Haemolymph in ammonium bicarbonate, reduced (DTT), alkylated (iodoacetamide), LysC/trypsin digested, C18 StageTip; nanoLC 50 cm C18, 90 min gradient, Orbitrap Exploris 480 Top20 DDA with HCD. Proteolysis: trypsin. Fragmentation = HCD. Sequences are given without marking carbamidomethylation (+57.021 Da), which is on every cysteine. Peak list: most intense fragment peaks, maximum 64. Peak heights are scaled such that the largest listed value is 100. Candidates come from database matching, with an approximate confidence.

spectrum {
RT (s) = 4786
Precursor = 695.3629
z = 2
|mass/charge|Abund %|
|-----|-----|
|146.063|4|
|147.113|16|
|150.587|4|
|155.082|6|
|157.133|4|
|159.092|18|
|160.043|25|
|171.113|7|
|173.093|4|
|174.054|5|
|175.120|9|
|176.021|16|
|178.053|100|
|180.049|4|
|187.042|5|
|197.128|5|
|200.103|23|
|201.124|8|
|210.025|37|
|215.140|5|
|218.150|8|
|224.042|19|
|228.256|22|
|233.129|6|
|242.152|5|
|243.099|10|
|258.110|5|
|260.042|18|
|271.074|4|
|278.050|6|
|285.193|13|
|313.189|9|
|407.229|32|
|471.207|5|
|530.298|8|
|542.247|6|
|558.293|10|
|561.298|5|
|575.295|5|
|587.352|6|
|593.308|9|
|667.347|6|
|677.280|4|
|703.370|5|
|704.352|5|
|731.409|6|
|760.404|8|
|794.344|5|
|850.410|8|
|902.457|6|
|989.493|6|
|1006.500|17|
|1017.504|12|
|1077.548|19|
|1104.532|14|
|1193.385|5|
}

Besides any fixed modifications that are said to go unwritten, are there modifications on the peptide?
Modifications to report: none.

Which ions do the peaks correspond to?
  147.113 y1 +K
  407.229 y3 +PY
  593.308 y4 +W
  850.410 y6 +EQ
  1006.500 y8 +GV
  200.103 b3 +AAG
  313.189 b4 +L
  575.295 y4-H2O
  285.193 a4
  242.152 internal AGL
  159.092 Imm-W

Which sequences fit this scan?
AAGLAGVEQWPYK (99%)

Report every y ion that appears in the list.
y1, y3, y4, y6 and y8.

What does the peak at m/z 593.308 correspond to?
m/z 593.308 is due to y4, that is, the last 4 residues (WPYK), charge 1+.

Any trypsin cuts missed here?
No.

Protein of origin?
T-complex protein 1 subunit gamma (LOC112453251, A0A6J1PKC8, Temnothorax curvispinosus), residues 429 to 441 (shared; other genes: 1).